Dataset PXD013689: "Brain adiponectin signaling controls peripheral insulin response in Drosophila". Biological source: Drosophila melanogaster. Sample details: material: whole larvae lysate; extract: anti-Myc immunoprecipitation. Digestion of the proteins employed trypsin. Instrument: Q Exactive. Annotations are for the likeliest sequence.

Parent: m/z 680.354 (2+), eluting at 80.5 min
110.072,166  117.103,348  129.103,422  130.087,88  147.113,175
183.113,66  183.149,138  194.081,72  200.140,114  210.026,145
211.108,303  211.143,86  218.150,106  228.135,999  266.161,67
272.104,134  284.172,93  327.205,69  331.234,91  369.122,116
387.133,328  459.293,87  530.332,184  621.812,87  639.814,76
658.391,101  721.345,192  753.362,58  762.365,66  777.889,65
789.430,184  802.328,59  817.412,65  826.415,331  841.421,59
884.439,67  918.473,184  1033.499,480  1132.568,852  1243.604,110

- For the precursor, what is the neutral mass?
  Take the m/z, subtract 1.00728, multiply what remains by 2, and you get 1358.693 Da.

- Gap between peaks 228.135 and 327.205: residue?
  The spacing of 99.070 matches valine (V), whose residue mass is 99.068.

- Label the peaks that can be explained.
  b2: 228.135
y10: 1132.568
y9: 1033.499
y1-H2O: 129.103
b2-NH3: 211.108
y7: 789.430
y5: 530.332
y8: 918.473
y1: 147.113
a2: 200.140
y11-NH3: 1243.604
y2: 218.150
y6: 658.391
y3: 331.234
y1-NH3: 130.087
y11-H2O 2+: 621.812
y4: 459.293
b3: 327.205

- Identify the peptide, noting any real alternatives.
  1. VQVDEMQAQLAK (very high, 99%)

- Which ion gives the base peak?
  The ion observed at m/z 228.135 is b2. It represents the first 2 residues (VQ), charge 1+.